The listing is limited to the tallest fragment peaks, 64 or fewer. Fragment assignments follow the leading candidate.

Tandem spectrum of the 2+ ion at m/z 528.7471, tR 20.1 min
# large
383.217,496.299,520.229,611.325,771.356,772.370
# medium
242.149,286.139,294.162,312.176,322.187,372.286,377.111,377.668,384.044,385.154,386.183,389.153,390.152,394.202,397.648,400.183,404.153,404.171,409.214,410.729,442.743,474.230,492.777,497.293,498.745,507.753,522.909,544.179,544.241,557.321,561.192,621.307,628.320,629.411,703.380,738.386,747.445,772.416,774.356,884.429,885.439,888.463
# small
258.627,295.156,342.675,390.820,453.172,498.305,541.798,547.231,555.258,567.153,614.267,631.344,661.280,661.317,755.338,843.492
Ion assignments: 312.176: y2; 383.217: y3; 496.299: y4; 611.325: y5; 771.356: y6; 386.183: y6++; 884.429: y7; 286.139: b2; 561.192: b4; 295.156: y2-NH3; 377.668: y6-NH3++; 520.229: prec-NH3++; 322.187: internal-IAH
First choice: [Carbamyl]-ELC[Carbamidomethyl]DIAHR (good)
Modifications: carbamylation on the N-terminus and carbamidomethylation on C3 | Elemental formula: C42H69N15O15S | Calculated mass: 1055.4818 Da | Matched intensity: 52% | Order not fixed by the main ion series: H7-R8

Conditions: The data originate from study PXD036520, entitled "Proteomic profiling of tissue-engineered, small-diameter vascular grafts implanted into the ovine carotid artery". Organism: Ovis aries. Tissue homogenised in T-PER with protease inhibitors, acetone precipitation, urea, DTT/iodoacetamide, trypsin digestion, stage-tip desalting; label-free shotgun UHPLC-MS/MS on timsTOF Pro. Protein digestion was performed with trypsin. Data acquired on timsTOF Pro.